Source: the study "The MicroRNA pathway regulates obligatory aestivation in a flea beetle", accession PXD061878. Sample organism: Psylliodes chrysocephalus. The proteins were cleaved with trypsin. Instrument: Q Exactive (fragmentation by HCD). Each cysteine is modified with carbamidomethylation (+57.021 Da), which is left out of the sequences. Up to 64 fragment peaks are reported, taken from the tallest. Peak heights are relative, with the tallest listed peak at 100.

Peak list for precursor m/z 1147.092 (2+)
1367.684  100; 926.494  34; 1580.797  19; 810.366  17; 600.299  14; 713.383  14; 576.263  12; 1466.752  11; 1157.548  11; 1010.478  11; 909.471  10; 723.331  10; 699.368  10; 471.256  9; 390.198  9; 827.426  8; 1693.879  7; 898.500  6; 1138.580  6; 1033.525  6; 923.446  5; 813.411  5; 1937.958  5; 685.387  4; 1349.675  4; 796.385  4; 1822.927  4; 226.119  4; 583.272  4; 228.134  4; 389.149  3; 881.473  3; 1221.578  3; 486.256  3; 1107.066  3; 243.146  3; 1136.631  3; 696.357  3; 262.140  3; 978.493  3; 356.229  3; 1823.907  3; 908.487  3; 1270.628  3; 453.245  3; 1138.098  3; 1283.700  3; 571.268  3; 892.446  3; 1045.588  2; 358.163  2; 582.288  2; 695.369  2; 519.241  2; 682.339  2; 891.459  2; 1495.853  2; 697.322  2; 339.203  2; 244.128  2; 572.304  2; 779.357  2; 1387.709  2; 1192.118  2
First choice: LNKDEINVPIFSLSFGEGADK (very high, 99%)
Modified residues: none | Molecular formula: C103H161N25O34 | Calculated monoisotopic mass: 2292.1638 Da | Cleavages seen: 17 of 20 | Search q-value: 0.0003 | Observed mass: 2292.169 Da
Interpreted peaks:
- y13, 1367.684
- b8, 926.494
- y15, 1580.797
- y8, 810.366
- b5, 600.299
- b6, 713.383
- y6, 576.263
- y14, 1466.752
- y11, 1157.548
- y10, 1010.478
- b8-NH3, 909.471
- y7, 723.331
- b4, 471.256
- y4, 390.198
- b7, 827.426
- y16, 1693.879
- a8, 898.500
- precursor-NH3^2, 1138.580
- y19^2, 1033.525
- y9, 923.446
- y18, 1937.958
- a6, 685.387
- y13-H2O, 1349.675
- y17, 1822.927
- b5-NH3, 583.272
- b2, 228.134
- internal KDEI, 486.256
- internal NK, 243.146
- b10, 1136.631
- b6-NH3, 696.357
- y2, 262.140
- b3, 356.229
- b8-H2O, 908.487
- y12, 1270.628
- b4-H2O, 453.245
- b11, 1283.700
- internal DEI, 358.163
- b5-H2O, 582.288
- b6-H2O, 695.369
- y5, 519.241
- b3-NH3, 339.203
- y2-H2O, 244.128
- a5, 572.304